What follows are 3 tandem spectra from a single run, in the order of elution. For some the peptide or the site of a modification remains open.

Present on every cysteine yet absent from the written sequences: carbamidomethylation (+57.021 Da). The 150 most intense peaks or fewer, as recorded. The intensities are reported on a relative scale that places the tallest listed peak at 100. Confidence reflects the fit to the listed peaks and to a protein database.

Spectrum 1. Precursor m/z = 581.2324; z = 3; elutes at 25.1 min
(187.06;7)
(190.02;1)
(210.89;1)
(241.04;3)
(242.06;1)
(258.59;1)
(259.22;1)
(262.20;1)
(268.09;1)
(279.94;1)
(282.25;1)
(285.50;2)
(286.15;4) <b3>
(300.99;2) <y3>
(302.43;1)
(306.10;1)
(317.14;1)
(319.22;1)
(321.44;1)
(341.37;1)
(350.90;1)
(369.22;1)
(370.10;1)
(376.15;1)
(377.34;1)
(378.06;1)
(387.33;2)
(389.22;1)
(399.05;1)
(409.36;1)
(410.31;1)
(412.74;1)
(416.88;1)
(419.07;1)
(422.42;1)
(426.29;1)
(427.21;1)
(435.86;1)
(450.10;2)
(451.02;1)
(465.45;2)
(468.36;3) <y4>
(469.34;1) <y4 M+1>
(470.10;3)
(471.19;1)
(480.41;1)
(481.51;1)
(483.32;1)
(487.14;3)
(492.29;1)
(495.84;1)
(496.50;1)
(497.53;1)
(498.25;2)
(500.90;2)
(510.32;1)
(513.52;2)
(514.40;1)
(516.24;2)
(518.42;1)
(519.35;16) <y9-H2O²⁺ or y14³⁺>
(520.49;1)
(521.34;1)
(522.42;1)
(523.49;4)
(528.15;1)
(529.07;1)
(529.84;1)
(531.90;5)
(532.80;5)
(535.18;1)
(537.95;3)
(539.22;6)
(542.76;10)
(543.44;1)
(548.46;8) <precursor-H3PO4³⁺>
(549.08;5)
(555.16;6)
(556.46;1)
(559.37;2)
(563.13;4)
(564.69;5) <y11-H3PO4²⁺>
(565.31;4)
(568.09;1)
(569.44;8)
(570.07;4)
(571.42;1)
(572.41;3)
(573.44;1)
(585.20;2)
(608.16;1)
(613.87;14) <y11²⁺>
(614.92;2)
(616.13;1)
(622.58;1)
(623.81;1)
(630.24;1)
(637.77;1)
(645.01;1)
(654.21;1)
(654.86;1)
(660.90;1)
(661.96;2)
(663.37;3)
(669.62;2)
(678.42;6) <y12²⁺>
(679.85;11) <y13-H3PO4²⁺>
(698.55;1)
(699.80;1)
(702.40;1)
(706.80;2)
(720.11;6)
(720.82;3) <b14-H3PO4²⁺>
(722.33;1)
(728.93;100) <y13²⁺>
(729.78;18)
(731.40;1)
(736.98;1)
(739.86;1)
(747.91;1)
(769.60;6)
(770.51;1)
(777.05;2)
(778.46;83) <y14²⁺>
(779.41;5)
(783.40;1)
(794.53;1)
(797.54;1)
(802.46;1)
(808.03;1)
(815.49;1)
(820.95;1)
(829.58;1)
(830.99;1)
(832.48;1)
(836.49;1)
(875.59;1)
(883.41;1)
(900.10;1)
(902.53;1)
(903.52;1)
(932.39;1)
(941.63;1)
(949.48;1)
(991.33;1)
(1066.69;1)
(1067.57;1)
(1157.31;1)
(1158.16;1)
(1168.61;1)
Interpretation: DAVTEGNHS(ph)PVSS(ph)PGK (high)
Chemical formula: C65H106N20O32P2
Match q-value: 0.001
Residues whose order the peaks leave open: D1-A2, G6-S12, P14-K16

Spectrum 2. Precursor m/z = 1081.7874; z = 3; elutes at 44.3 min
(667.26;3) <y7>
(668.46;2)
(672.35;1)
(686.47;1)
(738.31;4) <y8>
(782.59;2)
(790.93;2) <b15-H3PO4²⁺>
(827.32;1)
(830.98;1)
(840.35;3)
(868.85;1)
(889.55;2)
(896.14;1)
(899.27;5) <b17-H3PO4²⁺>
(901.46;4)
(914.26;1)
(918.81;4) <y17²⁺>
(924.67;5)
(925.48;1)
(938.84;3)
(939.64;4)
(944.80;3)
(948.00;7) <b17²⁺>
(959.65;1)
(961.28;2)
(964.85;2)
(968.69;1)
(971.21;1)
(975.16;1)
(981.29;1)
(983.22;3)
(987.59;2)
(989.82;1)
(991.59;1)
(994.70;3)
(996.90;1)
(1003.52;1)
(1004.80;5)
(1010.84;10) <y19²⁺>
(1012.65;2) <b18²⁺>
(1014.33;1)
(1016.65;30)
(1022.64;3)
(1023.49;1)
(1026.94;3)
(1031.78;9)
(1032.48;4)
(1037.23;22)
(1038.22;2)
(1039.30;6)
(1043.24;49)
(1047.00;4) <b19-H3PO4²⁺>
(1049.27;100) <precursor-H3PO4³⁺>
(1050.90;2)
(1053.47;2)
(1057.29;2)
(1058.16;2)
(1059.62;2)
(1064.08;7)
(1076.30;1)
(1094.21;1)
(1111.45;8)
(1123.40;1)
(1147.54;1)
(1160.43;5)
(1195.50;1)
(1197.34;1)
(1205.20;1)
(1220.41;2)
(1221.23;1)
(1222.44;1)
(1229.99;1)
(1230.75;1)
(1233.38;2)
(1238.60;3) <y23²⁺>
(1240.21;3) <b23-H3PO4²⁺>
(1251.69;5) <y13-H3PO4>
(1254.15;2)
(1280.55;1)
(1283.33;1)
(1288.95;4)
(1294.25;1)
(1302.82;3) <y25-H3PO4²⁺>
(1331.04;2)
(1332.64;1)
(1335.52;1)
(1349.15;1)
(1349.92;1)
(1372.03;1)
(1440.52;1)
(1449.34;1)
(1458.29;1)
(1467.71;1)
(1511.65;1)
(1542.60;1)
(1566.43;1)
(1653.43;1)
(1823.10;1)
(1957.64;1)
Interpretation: (ac)-ASSSS(ph)PERGLEALRDTDES(ph)EGEAPGPSGPR (very low); or (ac)-ASS(ph)SSPERGLEALRDTDES(ph)EGEAPGPSGPR (very low); or (ac)-AS(ph)SSSPERGLEALRDTDES(ph)EGEAPGPSGPR (very low); or (ac)-ASSS(ph)SPERGLEALRDTDES(ph)EGEAPGPSGPR (very low)

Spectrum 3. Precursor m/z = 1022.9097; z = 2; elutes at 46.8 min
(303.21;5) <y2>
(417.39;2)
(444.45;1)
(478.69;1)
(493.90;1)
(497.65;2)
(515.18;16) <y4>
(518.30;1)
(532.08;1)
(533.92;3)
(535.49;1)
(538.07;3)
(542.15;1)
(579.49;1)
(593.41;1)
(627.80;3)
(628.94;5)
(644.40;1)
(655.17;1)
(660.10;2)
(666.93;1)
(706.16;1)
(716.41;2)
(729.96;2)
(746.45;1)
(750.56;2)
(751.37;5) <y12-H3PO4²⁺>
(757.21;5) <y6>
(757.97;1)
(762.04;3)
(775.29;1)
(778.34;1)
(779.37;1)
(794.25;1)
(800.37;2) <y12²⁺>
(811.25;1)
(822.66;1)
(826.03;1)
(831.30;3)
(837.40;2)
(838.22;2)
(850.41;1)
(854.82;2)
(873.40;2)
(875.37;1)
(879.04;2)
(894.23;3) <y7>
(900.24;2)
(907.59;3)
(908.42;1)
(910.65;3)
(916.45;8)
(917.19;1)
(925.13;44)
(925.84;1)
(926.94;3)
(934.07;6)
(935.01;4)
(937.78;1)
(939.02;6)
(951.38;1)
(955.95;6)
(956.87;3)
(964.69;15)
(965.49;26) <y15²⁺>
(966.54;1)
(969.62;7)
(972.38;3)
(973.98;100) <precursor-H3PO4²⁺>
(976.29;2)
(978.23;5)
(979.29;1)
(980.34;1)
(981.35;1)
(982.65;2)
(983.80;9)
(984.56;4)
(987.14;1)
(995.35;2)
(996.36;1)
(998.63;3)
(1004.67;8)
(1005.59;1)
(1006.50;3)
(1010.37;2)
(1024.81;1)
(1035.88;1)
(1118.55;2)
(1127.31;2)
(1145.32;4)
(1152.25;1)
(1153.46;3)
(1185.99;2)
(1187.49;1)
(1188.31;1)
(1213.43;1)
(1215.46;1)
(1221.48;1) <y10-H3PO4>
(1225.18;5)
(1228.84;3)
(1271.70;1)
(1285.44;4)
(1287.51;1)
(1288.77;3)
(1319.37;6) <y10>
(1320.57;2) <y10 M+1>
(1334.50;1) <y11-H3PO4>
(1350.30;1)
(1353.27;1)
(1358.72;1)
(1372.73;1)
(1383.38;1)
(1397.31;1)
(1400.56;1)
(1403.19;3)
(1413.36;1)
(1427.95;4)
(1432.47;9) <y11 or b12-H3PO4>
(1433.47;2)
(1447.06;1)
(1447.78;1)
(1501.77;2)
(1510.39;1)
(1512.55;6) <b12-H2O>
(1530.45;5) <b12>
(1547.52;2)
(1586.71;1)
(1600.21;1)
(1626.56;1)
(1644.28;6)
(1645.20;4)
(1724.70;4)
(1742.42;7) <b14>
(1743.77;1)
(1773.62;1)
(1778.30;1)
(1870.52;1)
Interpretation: NSLMS(ph)LS(ph)EEHLEPDQR (very high)
Chemical formula: C77H127N23O36P2S
Residues whose order the peaks leave open: S2-M4, S5-L6, S7-E9, L11-E12, P13-D14, Q15-R16

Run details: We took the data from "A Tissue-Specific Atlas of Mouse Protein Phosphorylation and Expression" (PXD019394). Derived from Mus musculus. Recorded for this sample: run type: fraction series; material: testis; extract: phosphopeptides, SCX-IMAC enrichment; fraction: 4. Digestion enzyme: trypsin. Precursors were fragmented using CID; instrument: LTQ Orbitrap. Low-resolution MS/MS; allow 0.5 m/z on fragment masses.